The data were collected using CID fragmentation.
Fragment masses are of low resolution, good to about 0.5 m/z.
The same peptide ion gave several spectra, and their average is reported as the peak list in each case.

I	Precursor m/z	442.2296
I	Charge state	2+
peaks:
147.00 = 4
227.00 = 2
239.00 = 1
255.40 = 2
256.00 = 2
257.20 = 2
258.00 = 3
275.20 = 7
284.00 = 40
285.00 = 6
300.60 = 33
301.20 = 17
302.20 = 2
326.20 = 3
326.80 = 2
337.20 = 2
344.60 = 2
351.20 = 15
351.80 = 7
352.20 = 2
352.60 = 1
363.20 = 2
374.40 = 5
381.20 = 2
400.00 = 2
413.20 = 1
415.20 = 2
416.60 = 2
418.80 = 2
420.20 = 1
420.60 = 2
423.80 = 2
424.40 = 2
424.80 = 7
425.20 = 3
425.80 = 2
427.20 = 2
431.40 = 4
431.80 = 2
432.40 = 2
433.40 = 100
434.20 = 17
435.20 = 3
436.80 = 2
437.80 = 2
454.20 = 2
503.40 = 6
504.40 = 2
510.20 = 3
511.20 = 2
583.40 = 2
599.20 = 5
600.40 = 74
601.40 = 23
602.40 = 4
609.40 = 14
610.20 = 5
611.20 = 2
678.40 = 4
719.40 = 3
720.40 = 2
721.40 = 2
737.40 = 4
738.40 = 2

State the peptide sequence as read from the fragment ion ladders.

Precursor (2+) at m/z 442.2296: neutral mass 882.445 Da.

The y series goes from the C-terminus, and its starting value is water plus a proton (19.018):
y1 147.00: +127.98 = K/Q
y2 275.20: +128.20 = K/Q
y3 374.40: +99.20 = V
y4 503.40: +129.00 = E
y5 600.40: +97.00 = P
The whole peptide (MH+) lies 283.05 above the last y ion, matching a mass that would fit P + W

For the b series, read from the N-terminus and start from a proton (1.007):
b 284.00: +282.99 = a mass that would fit P + W
b 510.20: +226.20 = a mass that would fit E + P, or L/I + L/I
b 609.40: +99.20 = V
b 737.40: +128.00 = K/Q
Remaining mass between the last b ion and MH+ - H2O: 128.04 = K/Q

That gives <gap 282.99>PEV(K/Q)(K/Q); these steps do not settle the rest.

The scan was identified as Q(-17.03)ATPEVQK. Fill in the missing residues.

Q(-17.03)AT accounts for the 282.99 gap (calc. 283.117).
Its calculated mass is 882.445 Da, and the precursor gives 882.445.

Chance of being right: 99%
Ion assignments: 147.00 is y1, 275.20 is y2, 284.00 is b3, 300.60 is y5^2, 351.20 is y6^2, 374.40 is y3, 433.40 is p-H2O^2, 503.40 is y4, 504.40 is y4 iso1, 510.20 is b5, 583.40 is y5-NH3, 600.40 is y5, 601.40 is y5 iso1, 609.40 is b6, 719.40 is b7-H2O, 737.40 is b7